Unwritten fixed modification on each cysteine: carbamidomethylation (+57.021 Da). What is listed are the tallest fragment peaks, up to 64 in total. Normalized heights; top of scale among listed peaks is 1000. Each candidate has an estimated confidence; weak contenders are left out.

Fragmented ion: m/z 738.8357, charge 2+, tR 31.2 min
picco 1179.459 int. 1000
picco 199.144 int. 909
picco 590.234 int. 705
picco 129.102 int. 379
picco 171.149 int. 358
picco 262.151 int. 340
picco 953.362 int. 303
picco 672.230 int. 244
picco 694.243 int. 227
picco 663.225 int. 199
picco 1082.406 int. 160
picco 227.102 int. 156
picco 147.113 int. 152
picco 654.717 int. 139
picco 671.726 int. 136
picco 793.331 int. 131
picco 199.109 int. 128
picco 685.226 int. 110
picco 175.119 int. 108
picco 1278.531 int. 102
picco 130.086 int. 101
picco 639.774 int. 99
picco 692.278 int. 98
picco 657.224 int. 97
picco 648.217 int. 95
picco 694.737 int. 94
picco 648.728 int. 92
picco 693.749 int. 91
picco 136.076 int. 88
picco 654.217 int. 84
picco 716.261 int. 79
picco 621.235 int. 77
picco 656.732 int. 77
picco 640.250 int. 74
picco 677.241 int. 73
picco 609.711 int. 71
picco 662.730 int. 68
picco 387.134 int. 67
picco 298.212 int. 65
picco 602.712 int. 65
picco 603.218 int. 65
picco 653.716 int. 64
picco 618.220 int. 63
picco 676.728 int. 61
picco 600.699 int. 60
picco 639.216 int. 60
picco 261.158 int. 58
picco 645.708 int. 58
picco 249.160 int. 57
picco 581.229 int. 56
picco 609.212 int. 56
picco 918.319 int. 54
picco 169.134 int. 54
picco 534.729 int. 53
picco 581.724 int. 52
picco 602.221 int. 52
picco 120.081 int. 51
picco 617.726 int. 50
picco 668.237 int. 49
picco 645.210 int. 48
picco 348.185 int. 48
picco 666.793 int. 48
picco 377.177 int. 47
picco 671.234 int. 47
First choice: VVVPECTAEDDSR [0.99]
Modifications: only the fixed ones
Calculated monoisotopic mass: 1475.6562 Da
Explained intensity: 53%
Backbone bonds with an ion: 9 of 12
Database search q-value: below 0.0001
Source protein: FZ domain-containing protein (LOC127366462, A0A8C4H0P9)
Protein's organism: Dicentrarchus labrax
Peak identities:
| m/z | ion |
|---|---|
| 171.149 | a2 |
| 175.119 | y1 |
| 199.109 | int PE-CO |
| 199.144 | b2 |
| 227.102 | int PE |
| 262.151 | y2 |
| 298.212 | b3 |
| 377.177 | y3 |
| 387.134 | int PEC |
| 581.229 | y10-H2O++ |
| 581.724 | y10-NH3++ |
| 590.234 | y10++ |
| 692.278 | y6 |
| 793.331 | y7 |
| 953.362 | y8 |
| 1082.406 | y9 |
| 1179.459 | y10 |
| 1278.531 | y11 |

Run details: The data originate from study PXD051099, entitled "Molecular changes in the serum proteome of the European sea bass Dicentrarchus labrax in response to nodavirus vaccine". Sample organism: Dicentrarchus labrax. The study characterises the serum proteome of European sea bass by shotgun proteomics and compares serum from fish vaccinated against red-spotted grouper nervous necrosis nodavirus (RGNNV) with serum from unvaccinated fish. Experimental condition: material: blood serum. Proteins were digested with trypsin. Instrument of acquisition: Orbitrap Exploris 480.